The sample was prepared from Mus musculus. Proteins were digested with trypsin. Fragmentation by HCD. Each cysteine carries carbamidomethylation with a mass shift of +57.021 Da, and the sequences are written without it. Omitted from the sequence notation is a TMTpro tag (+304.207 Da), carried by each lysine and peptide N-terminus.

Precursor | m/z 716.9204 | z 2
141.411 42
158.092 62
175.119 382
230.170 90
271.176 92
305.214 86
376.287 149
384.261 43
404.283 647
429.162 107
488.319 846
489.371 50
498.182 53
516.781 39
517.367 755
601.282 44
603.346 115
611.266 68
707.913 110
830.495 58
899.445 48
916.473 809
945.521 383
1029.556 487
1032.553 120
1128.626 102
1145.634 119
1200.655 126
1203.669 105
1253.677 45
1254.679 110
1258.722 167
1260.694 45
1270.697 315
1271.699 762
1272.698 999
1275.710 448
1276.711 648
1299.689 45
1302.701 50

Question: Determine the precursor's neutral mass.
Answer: Neutral mass: 1431.826 Da; formula: (m/z − 1.00728) × 2.

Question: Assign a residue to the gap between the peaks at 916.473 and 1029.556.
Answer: Spacing 113.083 -> leucine or isoleucine (L/I), residue mass 113.084.

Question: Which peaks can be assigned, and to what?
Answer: 175.12 y(1) +R; 488.32 y(4) +SLI; 603.35 y(5) +D; 916.47 y(8) +PSE; 1029.56 y(9) +I; 404.28 b(1) +V; 517.37 b(2) +I; 830.50 b(5) +PSE; 945.52 b(6) +D; 1032.55 b(7) +S; 1145.63 b(8) +L; 1258.72 b(9) +I; 158.09 y(1)-17; 271.18 y(2)-17; 384.26 y(3)-17; 899.45 y(8)-17; 376.29 a(1); 489.37 a(2); 707.91 prec-18^2; 429.16 internal PSED; 305.21 intact tag

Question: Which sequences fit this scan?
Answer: VIPSEDSLIR
Est. probability: 0.99
Not ruled out: none found

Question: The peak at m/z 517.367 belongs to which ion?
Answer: The peak at m/z 517.367 is the ion b(2), which here means the first 2 residues (VI), charge 1+.

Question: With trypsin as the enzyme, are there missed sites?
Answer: No site was missed.

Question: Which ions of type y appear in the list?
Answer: y1, y4, y5, y8 and y9.

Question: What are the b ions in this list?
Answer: b1, b2, b5, b6, b7, b8 and b9.